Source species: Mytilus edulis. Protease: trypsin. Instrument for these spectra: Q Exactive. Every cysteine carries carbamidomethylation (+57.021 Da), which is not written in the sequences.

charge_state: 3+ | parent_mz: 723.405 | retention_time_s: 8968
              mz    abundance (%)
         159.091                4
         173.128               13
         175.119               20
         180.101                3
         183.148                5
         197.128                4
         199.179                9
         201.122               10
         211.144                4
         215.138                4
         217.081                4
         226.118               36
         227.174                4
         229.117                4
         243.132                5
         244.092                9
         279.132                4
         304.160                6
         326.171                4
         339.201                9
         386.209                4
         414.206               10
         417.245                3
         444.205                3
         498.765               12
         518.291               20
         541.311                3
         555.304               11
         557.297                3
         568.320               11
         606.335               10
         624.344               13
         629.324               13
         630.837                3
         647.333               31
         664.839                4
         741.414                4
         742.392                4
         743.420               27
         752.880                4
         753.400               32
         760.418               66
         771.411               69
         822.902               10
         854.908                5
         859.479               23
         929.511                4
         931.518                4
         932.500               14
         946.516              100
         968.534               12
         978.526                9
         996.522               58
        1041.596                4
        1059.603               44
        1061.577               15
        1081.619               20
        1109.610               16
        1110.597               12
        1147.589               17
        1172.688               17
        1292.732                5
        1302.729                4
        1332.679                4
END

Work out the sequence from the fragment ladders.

For the precursor at m/z 723.405 in charge state 3+, the neutral mass is 2167.193 Da.

y series, read from the C-terminus, beginning at water plus a proton (19.018):
y1 175.119: +156.101 = R
y2 304.160: +129.041 = E
y3 417.245: +113.085 = L/I
y4 518.291: +101.046 = T
y5 647.333: +129.042 = E
y6 760.418: +113.085 = L/I
y7 859.479: +99.061 = V
y8 946.516: +87.037 = S
y9 1059.603: +113.087 = L/I
y10 1172.688: +113.085 = L/I
Last y ion to MH+: 995.51 = a gap (residues unknown)

Take a proton (1.007) as the start and read the b series from the N-terminus:
b? 414.206: +413.199 = a gap (residues unknown)
b? 624.344: +210.138 = tentatively L/I + P, order unknown
b? 771.411: +147.067 = F
b? 996.522: +225.111 = tentatively P + Q, order unknown
b? 1109.610: +113.088 = L/I

That gives [gap 413.199][gap 210.138]F[gap 225.111]LLSVLETLER; these steps do not settle the rest. Mass does not tell L from I, so L stands for either.

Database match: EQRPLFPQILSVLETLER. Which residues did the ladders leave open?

Gap 413.199 -> EQR (413.202)
Gap 210.138 -> PL (210.137)
Gap 225.111 -> PQ (225.111)
Calculated mass 2167.200 Da; observed 2167.193 Da.

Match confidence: secure
Interpreted peaks: 173.128 = internal-LS-CO, 175.119 = y1+, 183.148 = internal-PL-CO, 197.128 = internal-TL-H2O, 199.179 = internal-IL-CO, 201.122 = internal-LS, 211.144 = internal-PL, 215.138 = internal-TL, 226.118 = internal-PQ, 227.174 = internal-IL, 243.132 = internal-LE, 304.160 = y2+, 339.201 = internal-PQI, 386.209 = b6++, 414.206 = b3+, 417.245 = y3+, 498.765 = b8++, 518.291 = y4+, 555.304 = b9++, 606.335 = b5-H2O+, 624.344 = b5+, 629.324 = y5-H2O+, 647.333 = y5+, 743.420 = a6+, 753.400 = b6-H2O+, 760.418 = y6+, 771.411 = b6+, 859.479 = y7+, 946.516 = y8+, 996.522 = b8+, 1041.596 = y9-H2O+, 1059.603 = y9+, 1109.610 = b9+, 1172.688 = y10+